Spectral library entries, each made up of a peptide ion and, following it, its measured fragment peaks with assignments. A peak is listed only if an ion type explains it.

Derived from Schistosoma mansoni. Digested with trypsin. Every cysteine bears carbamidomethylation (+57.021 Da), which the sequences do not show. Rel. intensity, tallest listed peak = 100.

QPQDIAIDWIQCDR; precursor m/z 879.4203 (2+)
159.091[11] [immonium W]
175.119[49] [y1]
198.123[6] [a2]
208.108[54] [b2-H2O]
209.093[6] [b2-NH3]
244.093[21] [int QD]
336.168[8] [b3-H2O]
337.151[19] [b3-NH3]
451.193[15] [b4-H2O]
452.177[64] [b4-NH3]
565.261[20] [b5-NH3]
578.235[14] [y4]
691.322[14] [y5]
877.401[72] [y6]
992.421[61] [y7]
1105.509[62] [y8]
1176.551[100] [y9]
1289.641[21] [y10]
1515.688[15] [y12-NH3]
1532.716[29] [y12]
Confidence: 99%

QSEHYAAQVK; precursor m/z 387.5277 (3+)
84.045[100] [immonium E-H2O]
84.081[54] [immonium K-NH3]
101.071[38] [a1]
102.055[10] [immonium E]
110.071[59] [immonium H]
129.102[41] [y1-H2O]
130.086[35] [y1-NH3]
136.076[86] [immonium Y]
147.113[37] [y1]
198.087[11] [b2-H2O]
199.071[11] [b2-NH3]
246.181[24] [y2]
271.140[13] [int AAQ]
327.130[10] [b3-H2O]
354.139[6] [int SEH]
356.230[7] [y3-H2O]
357.213[22] [y3-NH3]
445.276[36] [y4]
464.189[20] [b4-H2O]
465.171[55] [b4-NH3]
516.314[37] [y5]
628.236[51] [b5-NH3]
679.376[26] [y6]
699.273[23] [b6-NH3]
770.312[27] [b7-NH3]
787.333[4] [b7]
898.374[5] [b8-NH3]
Confidence: 99%